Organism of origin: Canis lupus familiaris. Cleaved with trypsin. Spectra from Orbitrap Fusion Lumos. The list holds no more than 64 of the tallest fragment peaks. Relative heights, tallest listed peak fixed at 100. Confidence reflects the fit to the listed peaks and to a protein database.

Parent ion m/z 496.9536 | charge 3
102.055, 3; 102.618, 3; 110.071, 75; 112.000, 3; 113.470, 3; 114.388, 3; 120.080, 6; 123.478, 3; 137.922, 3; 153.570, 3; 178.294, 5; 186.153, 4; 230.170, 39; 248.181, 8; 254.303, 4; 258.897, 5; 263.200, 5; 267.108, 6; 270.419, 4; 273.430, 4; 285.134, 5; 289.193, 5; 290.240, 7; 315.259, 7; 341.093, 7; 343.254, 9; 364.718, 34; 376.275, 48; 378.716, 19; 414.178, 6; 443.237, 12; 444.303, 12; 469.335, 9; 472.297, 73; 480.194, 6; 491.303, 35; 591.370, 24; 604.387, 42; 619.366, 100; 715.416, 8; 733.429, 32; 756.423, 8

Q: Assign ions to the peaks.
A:
* 376.28 = y1
* 491.30 = y2
* 604.39 = y3
* 733.43 = y4
* 343.25 = b1
* 472.30 = b2
* 619.37 = b3
* 756.42 = b4
* 378.72 = b4^2
* 443.24 = b5^2
* 715.42 = y4-18
* 315.26 = a1
* 444.30 = a2
* 591.37 = a3
* 267.11 = int HE
* 285.13 = int FH
* 414.18 = int EFH
* 102.06 = E immonium
* 110.07 = H immonium
* 120.08 = F immonium
* 230.17 = intact tag

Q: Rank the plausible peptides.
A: (tmt)-IEFHELDK(tmt)
Posterior probability: 99%